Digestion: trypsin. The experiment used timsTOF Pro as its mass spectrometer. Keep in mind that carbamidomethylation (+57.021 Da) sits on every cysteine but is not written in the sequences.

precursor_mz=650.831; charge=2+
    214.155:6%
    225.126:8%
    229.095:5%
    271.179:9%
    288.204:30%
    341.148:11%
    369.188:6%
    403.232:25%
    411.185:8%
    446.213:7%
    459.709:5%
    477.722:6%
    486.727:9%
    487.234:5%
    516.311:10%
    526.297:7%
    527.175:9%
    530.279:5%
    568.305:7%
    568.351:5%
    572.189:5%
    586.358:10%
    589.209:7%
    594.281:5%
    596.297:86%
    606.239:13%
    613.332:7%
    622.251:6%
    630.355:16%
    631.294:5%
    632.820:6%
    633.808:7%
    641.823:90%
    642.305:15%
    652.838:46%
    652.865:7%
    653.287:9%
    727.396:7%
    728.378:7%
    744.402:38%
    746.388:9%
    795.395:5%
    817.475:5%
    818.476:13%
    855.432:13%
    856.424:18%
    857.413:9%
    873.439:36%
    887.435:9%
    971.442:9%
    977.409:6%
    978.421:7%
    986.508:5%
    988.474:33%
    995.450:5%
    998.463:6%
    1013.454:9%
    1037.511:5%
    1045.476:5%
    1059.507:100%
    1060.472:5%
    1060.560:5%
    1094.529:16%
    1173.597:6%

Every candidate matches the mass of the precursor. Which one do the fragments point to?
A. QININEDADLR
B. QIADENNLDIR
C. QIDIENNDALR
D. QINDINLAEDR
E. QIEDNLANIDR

B = QIADENNLDIR.

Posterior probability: 0.99
Matched peaks: y(2) at 288.20, y(3) at 403.23, y(4) at 516.31, y(5) at 630.36, y(6) at 744.40, y(7) at 873.44, y(8) at 988.47, y(9) at 1059.51, b(9) at 1013.45, y(2)-NH3 at 271.18, y(5)-NH3 at 613.33, y(7)-H2O at 855.43, y(7)-NH3 at 856.42, y(8)-NH3 at 971.44, b(2)-NH3 at 225.13, b(4)-NH3 at 411.19, b(6)-H2O at 653.29, b(9)-H2O at 995.45, a(2) at 214.16, precursor-H2O++ at 641.82, precursor-NH3++ at 642.31, internal NN at 229.10